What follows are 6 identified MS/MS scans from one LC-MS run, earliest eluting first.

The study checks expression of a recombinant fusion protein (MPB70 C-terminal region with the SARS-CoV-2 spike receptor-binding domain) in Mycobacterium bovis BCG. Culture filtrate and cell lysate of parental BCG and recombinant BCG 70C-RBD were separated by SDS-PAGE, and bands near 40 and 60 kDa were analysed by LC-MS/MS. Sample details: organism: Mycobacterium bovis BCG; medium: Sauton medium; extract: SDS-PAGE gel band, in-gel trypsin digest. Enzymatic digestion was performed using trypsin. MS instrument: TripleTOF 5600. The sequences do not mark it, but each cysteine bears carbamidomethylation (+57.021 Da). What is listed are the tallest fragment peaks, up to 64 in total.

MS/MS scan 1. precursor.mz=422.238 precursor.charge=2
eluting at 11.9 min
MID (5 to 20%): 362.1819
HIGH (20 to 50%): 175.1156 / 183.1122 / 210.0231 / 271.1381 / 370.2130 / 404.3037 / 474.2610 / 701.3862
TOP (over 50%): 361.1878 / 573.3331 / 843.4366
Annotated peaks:
175.1156 y1
271.1381 b3
361.1878 y3
370.2130 b4
474.2610 y4
573.3331 y5
701.3862 y6
Peptide candidates:
1. AAQVIADR	99%
Measured neutral mass: 842.461 Da; Residues whose order the peaks leave open: A6-D7

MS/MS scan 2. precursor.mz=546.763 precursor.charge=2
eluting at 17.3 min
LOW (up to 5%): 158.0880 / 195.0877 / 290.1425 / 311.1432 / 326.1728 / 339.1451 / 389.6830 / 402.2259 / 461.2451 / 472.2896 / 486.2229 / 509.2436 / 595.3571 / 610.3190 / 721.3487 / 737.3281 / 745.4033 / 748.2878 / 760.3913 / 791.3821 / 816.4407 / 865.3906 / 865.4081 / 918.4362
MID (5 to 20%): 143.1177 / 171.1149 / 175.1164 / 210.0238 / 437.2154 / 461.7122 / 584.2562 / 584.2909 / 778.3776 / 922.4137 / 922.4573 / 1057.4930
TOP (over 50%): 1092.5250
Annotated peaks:
143.1177 a2
171.1149 b2
175.1164 y1
290.1425 y2
389.6830 y6^2
437.2154 y3
461.7122 y8^2
509.2436 b6
584.2909 y4
721.3487 y5
778.3776 y6
865.3906 y7
922.4137 y8
1092.5250 prec
Peptide candidates:
1. GLGSGHFFDR	99%
Measured neutral mass: 1091.511 Da; Residues whose order the peaks leave open: G1-L2

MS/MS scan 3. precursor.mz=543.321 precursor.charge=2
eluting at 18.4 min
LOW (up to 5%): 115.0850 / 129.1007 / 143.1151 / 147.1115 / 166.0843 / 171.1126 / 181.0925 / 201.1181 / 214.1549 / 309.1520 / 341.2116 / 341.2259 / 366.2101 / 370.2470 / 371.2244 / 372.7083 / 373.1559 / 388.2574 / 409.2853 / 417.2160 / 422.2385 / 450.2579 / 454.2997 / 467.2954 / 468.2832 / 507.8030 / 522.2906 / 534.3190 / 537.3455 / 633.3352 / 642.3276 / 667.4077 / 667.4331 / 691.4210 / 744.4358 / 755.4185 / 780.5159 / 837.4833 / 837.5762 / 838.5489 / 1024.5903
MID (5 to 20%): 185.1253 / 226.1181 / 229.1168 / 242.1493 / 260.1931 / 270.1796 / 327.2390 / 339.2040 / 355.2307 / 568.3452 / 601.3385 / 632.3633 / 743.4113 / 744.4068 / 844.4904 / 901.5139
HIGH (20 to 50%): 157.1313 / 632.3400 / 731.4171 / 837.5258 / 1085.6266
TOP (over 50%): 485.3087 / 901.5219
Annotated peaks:
129.1007 y1-18
147.1115 y1
157.1313 a2
171.1126 internal IG
185.1253 b2
214.1549 a3
226.1181 internal PQ
242.1493 b3
260.1931 y2
270.1796 internal GLV
327.2390 a4
339.2040 internal PQL
355.2307 b4
366.2101 y6^2
371.2244 y3-17
388.2574 y3
417.2160 internal GLVM(+15.99)
454.2997 b5
467.2954 y4-18
468.2832 y4-17
485.3087 y4
507.8030 y9^2
534.3190 prec-18^2
568.3452 y5-64
601.3385 b6
632.3400 y5
667.4077 y6-64
731.4171 y6
844.4904 y7
901.5139 y8
Peptide candidates:
1. AIGLVM(+15.99)PQLK	99%
Measured neutral mass: 1084.627 Da; Residues whose order the peaks leave open: none

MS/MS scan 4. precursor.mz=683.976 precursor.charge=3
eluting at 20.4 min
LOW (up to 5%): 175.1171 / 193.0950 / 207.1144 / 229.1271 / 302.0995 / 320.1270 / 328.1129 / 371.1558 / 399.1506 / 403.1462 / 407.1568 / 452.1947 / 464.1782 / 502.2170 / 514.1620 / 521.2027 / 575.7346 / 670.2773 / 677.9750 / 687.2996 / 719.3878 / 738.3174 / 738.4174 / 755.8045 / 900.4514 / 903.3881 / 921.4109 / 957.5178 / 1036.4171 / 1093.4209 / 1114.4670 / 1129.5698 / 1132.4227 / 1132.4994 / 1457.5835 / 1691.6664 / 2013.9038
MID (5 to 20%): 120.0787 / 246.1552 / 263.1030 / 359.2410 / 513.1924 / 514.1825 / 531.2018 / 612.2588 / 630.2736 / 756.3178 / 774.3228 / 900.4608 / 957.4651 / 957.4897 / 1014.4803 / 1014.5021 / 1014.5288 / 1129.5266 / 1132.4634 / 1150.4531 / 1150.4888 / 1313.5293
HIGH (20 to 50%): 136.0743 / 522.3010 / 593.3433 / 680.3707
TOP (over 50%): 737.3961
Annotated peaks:
120.0787 immonium F
136.0743 immonium Y
175.1171 y1
229.1271 y2-17
246.1552 y2
263.1030 internal FD
302.0995 internal DAD
320.1270 internal FDG
328.1129 b3-17
359.2410 y3
399.1506 b4-17
403.1462 internal TDAD
407.1568 internal GSFD
513.1924 b5-18
514.1825 b5-17
522.3010 y4
531.2018 b5
593.3433 y5
612.2588 b6-18
630.2736 b6
670.2773 b7-17
677.9750 prec-18^3
680.3707 y6
687.2996 b7
719.3878 y7-18
737.3961 y7
756.3178 b8-18
774.3228 b8
900.4608 y8
903.3881 b9-18
921.4109 b9
957.4897 y9
1014.5021 y10
1036.4171 b10
1129.5266 y11
1132.4634 b12-18
1150.4531 b12
1313.5293 b13
1457.5835 b15
1691.6664 b17
Peptide candidates:
1. QTDADVGSFDGGYGSAYLAR	99%
Measured neutral mass: 2048.906 Da; Residues whose order the peaks leave open: Q1-D5

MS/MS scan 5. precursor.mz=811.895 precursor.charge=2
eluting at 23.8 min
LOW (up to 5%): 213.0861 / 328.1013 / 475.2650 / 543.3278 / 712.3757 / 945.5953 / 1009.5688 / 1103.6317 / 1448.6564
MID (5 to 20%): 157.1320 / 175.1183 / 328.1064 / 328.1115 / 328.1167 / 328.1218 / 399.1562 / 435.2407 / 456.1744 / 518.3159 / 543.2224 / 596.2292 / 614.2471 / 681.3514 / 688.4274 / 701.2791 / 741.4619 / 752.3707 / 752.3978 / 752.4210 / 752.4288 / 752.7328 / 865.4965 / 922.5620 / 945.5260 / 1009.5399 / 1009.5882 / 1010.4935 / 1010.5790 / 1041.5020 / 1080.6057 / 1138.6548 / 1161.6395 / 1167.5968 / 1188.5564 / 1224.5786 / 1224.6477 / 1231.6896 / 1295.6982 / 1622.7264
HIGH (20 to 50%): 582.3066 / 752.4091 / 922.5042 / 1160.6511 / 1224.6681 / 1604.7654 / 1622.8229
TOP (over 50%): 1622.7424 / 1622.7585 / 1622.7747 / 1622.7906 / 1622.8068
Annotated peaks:
175.1183 y1
213.0861 b2
328.1115 b3
399.1562 b4
435.2407 y3
456.1744 b5
582.3066 y4
596.2292 b7-18
614.2471 b7
701.2791 b8
752.4091 y6
865.4965 y7
922.5042 y8
1009.5399 y9
1041.5020 b12
1080.6057 y10
1160.6511 y12-64
1167.5968 y11
1188.5564 b13
1224.6477 y12
1295.6982 y13
1448.6564 b15
1622.7906 prec
Peptide candidates:
1. DPDAGSASGLAVFLM(+15.99)R	99%
Measured neutral mass: 1621.775 Da; Residues whose order the peaks leave open: D1-P2, A11-V12, L14-M15

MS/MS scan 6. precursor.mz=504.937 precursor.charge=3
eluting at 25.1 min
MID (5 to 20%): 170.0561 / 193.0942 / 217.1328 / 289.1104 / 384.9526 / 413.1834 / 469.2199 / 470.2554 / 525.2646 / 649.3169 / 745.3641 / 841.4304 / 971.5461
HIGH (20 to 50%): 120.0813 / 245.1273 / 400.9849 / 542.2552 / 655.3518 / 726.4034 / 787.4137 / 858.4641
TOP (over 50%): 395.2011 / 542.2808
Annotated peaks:
120.0813 immonium F
395.2011 y3
413.1834 b3-17
542.2808 y4
655.3518 y5
726.4034 y6
787.4137 b6
841.4304 b7-17
858.4641 b7
971.5461 b8
Peptide candidates:
1. WDKPFLAIFGYR	90%
Measured neutral mass: 1511.789 Da; Residues whose order the peaks leave open: W1-L6, G10-R12